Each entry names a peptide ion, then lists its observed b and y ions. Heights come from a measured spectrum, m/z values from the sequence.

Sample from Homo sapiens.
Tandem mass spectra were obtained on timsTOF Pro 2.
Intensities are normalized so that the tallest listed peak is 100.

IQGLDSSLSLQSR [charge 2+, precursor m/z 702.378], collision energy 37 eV
242.150 100 b(2)
262.151 86 y(2)
299.171 49 b(3)
390.210 68 y(3)
412.255 60 b(4)
503.294 35 y(4)
527.282 47 b(5)
590.326 58 y(5)
614.314 37 b(6)
701.346 46 b(7)
703.410 52 y(6)
790.442 50 y(7)
814.430 33 b(8)
877.474 100 y(8)
901.463 32 b(9)
992.501 59 y(9)
1105.585 21 y(10)
1162.606 78 y(11)
1290.665 7 y(12)

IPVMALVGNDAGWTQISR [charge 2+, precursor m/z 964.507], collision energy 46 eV
310.213 51 b(3)
441.253 35 b(4)
503.294 37 y(4)
512.290 100 b(5)
604.341 31 y(5)
625.374 92 b(6)
724.443 37 b(7)
781.464 23 b(8)
790.421 28 y(6)
847.442 27 y(7)
895.507 5 b(9)
918.479 28 y(8)
1010.534 36 b(10)
1033.506 4 y(9)
1081.571 39 b(11)
1147.549 23 y(10)
1204.571 28 y(11)
1303.639 19 y(12)
1487.760 26 y(14)

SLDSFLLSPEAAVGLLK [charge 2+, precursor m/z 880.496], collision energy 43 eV
201.123 38 b(2)
316.150 25 b(3)
403.182 72 b(4)
430.302 40 y(4)
529.371 46 y(5)
550.251 32 b(5)
600.408 31 y(6)
663.335 88 b(6)
671.445 27 y(7)
776.419 64 b(7)
800.488 33 y(8)
863.451 20 b(8)
897.540 100 y(9)
960.504 24 b(9)
984.572 85 y(10)
1097.656 79 y(11)
1160.583 37 b(11)
1210.741 36 y(12)
1231.620 47 b(12)
1330.689 5 b(13)
1357.809 31 y(13)
1613.879 15 b(16)

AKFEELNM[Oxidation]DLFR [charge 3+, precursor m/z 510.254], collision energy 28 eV
322.187 100 y(2)
347.208 29 b(3)
435.271 29 y(3)
476.250 40 b(4)
550.298 45 y(4)
605.293 39 b(5)
697.334 53 y(5)
718.377 74 b(6)
729.358 36 y(11)(2+)
811.377 54 y(6)
832.420 53 b(7)
1053.503 45 y(8)
1094.482 36 b(9)

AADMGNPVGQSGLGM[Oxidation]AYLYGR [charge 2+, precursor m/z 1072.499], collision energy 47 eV
258.108 74 b(3)
395.204 60 y(3)
508.288 93 y(4)
560.213 88 b(6)
671.351 59 y(5)
756.334 100 b(8)
813.356 54 b(9)
889.424 53 y(7)
941.415 56 b(10)
946.445 81 y(8)
1059.529 76 y(9)
1203.583 40 y(11)
1388.663 20 y(13)
1402.609 40 b(15)

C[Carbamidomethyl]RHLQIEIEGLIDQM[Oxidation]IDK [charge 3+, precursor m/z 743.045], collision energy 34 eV
262.140 7 y(2)
383.176 9 y(6)(2+)
439.718 24 y(7)(2+)
469.237 9 b(7)(2+)
496.260 20 y(8)(2+)
524.771 9 y(9)(2+)
525.779 5 b(8)(2+)
567.282 3 b(4)
589.292 27 y(10)(2+)
590.301 4 b(9)(2+)
618.811 5 b(10)(2+)
675.353 6 b(11)(2+)
710.355 8 y(12)(2+)
765.345 10 y(6)
789.409 3 b(13)(2+)
808.425 2 b(6)
853.438 4 b(14)(2+)
878.429 100 y(7)
926.956 5 b(15)(2+)
937.467 4 b(7)
955.998 2 y(16)(2+)
991.513 43 y(8)
1041.011 9 b(17)(2+)
1048.534 14 y(9)
1050.551 5 b(8)
1177.577 11 y(10)
1179.594 4 b(9)
1236.615 3 b(10)
1349.699 5 b(11)

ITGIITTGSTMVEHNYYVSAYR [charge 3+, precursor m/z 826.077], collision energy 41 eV
385.245 16 b(4)
518.248 72 y(8)(2+)
586.778 45 y(9)(2+)
595.320 30 y(5)
651.299 100 y(10)(2+)
758.383 45 y(6)
816.877 51 y(13)(2+)
888.904 48 y(15)(2+)
939.428 50 y(16)(2+)
989.952 48 y(17)(2+)
990.990 46 b(18)(2+)
1035.489 50 y(8)
1046.494 78 y(18)(2+)
1131.547 38 y(20)(2+)
1172.548 36 y(9)
1182.070 40 y(21)(2+)
1632.748 43 y(13)

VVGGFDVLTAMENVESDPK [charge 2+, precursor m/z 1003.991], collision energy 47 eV
244.166 100 y(2)
446.225 44 y(4)
460.255 20 b(5)
575.267 36 y(5)
575.282 44 b(6)
674.336 94 y(6)
674.351 46 b(7)
787.435 44 b(8)
788.378 19 y(7)
888.483 35 b(9)
917.421 32 y(8)
959.520 46 b(10)
1048.462 33 y(9)
1090.560 19 b(11)
1119.499 48 y(10)
1219.603 14 b(12)
1220.546 42 y(11)
1333.630 35 y(12)
1333.646 35 b(13)
1432.699 13 y(13)
1432.714 25 b(14)

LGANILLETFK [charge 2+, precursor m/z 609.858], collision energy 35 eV
242.150 26 b(3)
294.181 19 y(2)
356.193 49 b(4)
395.229 32 y(3)
469.277 29 b(5)
524.271 24 y(4)
582.361 24 b(6)
637.356 68 y(5)
695.445 23 b(7)
750.440 100 y(6)
863.524 24 y(7)
925.535 11 b(9)
977.567 16 y(8)
1048.604 26 y(9)
1105.625 55 y(10)

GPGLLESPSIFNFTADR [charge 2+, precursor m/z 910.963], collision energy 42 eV
438.271 77 b(5)
462.231 66 y(4)
567.314 100 b(6)
609.299 53 y(5)
654.346 60 b(7)
751.398 34 b(8)
838.430 27 b(9)
870.410 100 y(7)
951.515 39 b(10)
983.495 55 y(8)
1098.583 41 b(11)
1167.579 69 y(10)
1212.626 45 b(12)
1254.611 47 y(11)
1359.694 20 b(13)
1383.654 43 y(12)
1496.738 29 y(13)

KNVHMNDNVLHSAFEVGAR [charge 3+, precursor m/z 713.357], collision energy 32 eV
402.246 51 y(4)
420.195 75 b(7)(2+)
487.246 56 y(9)(2+)
526.751 62 b(9)(2+)
531.289 34 y(5)
651.822 35 b(11)(2+)
678.357 50 y(6)
749.394 49 y(7)
764.879 66 y(14)(2+)
804.391 100 b(14)(2+)
830.399 50 y(15)(2+)
836.426 60 y(8)
839.383 21 b(7)
868.912 66 b(15)(2+)
898.928 37 y(16)(2+)
973.485 33 y(9)
1005.484 32 y(18)(2+)
1052.494 39 b(9)
1086.569 55 y(10)

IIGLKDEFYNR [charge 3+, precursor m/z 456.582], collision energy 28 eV
289.162 40 y(2)
452.225 29 y(3)
486.233 69 y(7)(2+)
542.775 59 y(8)(2+)
571.285 100 y(9)(2+)
599.294 30 y(4)
627.828 38 y(10)(2+)
640.403 22 b(6)
728.336 75 y(5)
843.363 62 y(6)
971.458 36 y(7)
1084.542 23 y(8)
1141.564 22 y(9)

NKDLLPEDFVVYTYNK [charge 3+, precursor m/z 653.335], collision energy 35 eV
358.172 79 b(3)
424.219 48 y(3)
443.737 63 y(7)(2+)
463.235 64 b(8)(2+)
471.256 49 b(4)
525.267 31 y(4)
536.769 35 b(9)(2+)
584.340 100 b(5)
586.303 56 b(10)(2+)
681.393 10 b(6)
688.330 42 y(5)
744.374 28 y(12)(2+)
787.398 50 y(6)
810.436 30 b(7)
886.467 26 y(7)
925.463 58 b(8)
1033.535 31 y(8)
1072.531 29 b(9)
1148.562 16 y(9)
1171.599 14 b(10)
1277.605 23 y(10)

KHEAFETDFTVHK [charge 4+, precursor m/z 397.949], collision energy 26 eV
266.161 100 b(2)
284.172 86 y(2)
316.182 96 y(5)(2+)
395.204 50 b(3)
466.241 45 b(4)
484.288 72 y(4)
613.309 45 b(5)
631.356 6 y(5)
742.352 47 b(6)
746.383 70 y(6)
847.431 39 y(7)
958.427 32 b(8)